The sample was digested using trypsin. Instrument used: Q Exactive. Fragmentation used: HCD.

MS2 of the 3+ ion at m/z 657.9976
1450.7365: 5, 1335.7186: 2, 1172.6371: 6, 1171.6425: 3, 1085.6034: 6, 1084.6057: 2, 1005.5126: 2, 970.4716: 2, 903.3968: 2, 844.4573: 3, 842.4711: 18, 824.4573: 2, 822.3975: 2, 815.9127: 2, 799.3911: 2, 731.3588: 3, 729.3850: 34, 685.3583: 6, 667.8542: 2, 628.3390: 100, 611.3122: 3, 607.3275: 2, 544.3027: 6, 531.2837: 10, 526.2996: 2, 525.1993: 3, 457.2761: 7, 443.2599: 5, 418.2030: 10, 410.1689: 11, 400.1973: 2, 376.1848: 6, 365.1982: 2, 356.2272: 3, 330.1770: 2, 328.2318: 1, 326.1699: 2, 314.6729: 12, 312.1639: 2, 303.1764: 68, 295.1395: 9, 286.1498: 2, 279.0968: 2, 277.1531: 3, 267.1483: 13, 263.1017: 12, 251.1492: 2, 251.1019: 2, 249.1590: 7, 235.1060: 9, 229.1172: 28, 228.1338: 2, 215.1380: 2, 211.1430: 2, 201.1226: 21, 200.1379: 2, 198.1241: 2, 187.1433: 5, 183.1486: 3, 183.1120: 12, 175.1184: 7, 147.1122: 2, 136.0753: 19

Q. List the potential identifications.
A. IDFFDYSK[+114.0429]LTPLDQR, firm, 99%

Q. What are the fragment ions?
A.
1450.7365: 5 ?, 1335.7186: 2 ?, 1172.6371: 6 ?, 1171.6425: 3 y9, 1085.6034: 6 ?, 1084.6057: 2 y8, 1005.5126: 2 ?, 970.4716: 2 ?, 903.3968: 2 ?, 844.4573: 3 ?, 842.4711: 18 y7, 824.4573: 2 y7-H2O, 822.3975: 2 ?, 815.9127: 2 ?, 799.3911: 2 ?, 731.3588: 3 ?, 729.3850: 34 y6, 685.3583: 6 ?, 667.8542: 2 y10²⁺, 628.3390: 100 y5, 611.3122: 3 y5-NH3, 607.3275: 2 ?, 544.3027: 6 internal SK[+114.0429]LT, 531.2837: 10 y4, 526.2996: 2 ?, 525.1993: 3 internal DFFD, 457.2761: 7 internal K[+114.0429]LT, 443.2599: 5 internal SK[+114.0429]L, 418.2030: 10 y3, 410.1689: 11 internal DFF, 400.1973: 2 ?, 376.1848: 6 b3, 365.1982: 2 y6²⁺, 356.2272: 3 internal K[+114.0429]L, 330.1770: 2 internal SK[+114.0429], 328.2318: 1 internal K[+114.0429]L-CO, 326.1699: 2 internal PLD, 314.6729: 12 y5²⁺, 312.1639: 2 internal SK[+114.0429]-H2O, 303.1764: 68 y2, 295.1395: 9 ?, 286.1498: 2 y2-NH3, 279.0968: 2 internal DY, 277.1531: 3 ?, 267.1483: 13 ?, 263.1017: 12 internal DF, 251.1492: 2 ?, 251.1019: 2 internal YS, 249.1590: 7 ?, 235.1060: 9 internal DF-CO, 229.1172: 28 b2, 228.1338: 2 ?, 215.1380: 2 internal LT, 211.1430: 2 internal PL, 201.1226: 21 a2, 200.1379: 2 ?, 198.1241: 2 ?, 187.1433: 5 internal LT-CO, 183.1486: 3 internal PL-CO, 183.1120: 12 ?, 175.1184: 7 y1, 147.1122: 2 ?, 136.0753: 19 imm(Y)

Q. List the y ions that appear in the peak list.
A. y1, y2, y3, y4, y5, y6, y7, y8, y9 and y10.

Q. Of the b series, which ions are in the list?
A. b2 and b3.

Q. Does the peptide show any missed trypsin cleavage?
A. No site was missed.

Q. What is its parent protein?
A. E3 ubiquitin-protein ligase RNF216 (Rnf216, P58283), residues 343 to 357.